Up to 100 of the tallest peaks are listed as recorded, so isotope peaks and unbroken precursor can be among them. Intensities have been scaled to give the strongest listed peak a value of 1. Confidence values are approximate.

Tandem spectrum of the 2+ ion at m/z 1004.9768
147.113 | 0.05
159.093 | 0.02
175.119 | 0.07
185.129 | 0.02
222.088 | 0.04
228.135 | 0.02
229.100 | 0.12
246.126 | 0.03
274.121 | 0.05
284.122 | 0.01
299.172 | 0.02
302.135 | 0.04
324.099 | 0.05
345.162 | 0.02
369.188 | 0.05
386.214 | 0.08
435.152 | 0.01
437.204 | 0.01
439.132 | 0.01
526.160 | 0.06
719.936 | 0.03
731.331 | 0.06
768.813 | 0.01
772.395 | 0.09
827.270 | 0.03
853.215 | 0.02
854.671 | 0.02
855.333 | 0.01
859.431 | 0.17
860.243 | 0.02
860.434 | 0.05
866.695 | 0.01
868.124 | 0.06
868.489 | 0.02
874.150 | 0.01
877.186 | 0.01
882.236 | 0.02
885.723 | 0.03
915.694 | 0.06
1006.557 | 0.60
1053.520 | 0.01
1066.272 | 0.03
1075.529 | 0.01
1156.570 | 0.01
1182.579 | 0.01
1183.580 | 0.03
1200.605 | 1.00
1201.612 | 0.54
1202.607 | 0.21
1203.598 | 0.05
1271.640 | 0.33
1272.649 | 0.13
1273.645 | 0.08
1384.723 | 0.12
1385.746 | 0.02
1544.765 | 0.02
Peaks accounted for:
1200.605	y11
1201.612	y11 M+1
1271.640	y12
1202.607	y11 M+2
859.431	y8
1272.649	y12 M+1
229.100	PM internal
1384.723	y13
772.395	y7
1273.645	y12 M+2
386.214	y3
175.119	y1
526.160	SDYC[Carbamidomethyl] internal
860.434	y8 M+1
274.121	C[Carbamidomethyl]L internal
324.099	YC[Carbamidomethyl] internal
369.188	y3-NH3
302.135	b3
1183.580	y11-NH3
246.126	C[Carbamidomethyl]L-CO internal
1544.765	y14
345.162	C[Carbamidomethyl]LA internal
185.129	LA internal
284.122	b3-H2O
439.132	DYC[Carbamidomethyl] internal
Interpretation: VSDYC[Carbamidomethyl]LAPMISPTSTPNR (very high, 99%)
PTMs: carbamidomethylation on C5
Chemical formula: C85H137N23O29S2
Theoretical neutral mass: 2007.9394 Da
Precursor mass error: -0.2 ppm
Matched intensity: 71%
Protein: Probable inactive receptor kinase At5g16590 (At5g16590, Q9FMD7)
Taxon: Arabidopsis thaliana

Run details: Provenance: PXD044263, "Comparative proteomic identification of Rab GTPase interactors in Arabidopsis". Biological source: Arabidopsis thaliana. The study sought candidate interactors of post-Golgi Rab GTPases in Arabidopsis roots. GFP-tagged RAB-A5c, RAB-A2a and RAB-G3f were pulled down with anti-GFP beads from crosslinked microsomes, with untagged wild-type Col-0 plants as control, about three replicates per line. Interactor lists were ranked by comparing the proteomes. The sample: strain: Col-0; material: roots; treatment: naphthyl acetic acid; dose: 5 µM; time: 3 days after treatment (17 days growth); medium: 0.3x Murashige and Skoog, 1% sucrose, liquid; extract: anti-GFP co-immunoprecipitation of crosslinked microsomes. enzyme=trypsin. Analysis was carried out on Q Exactive.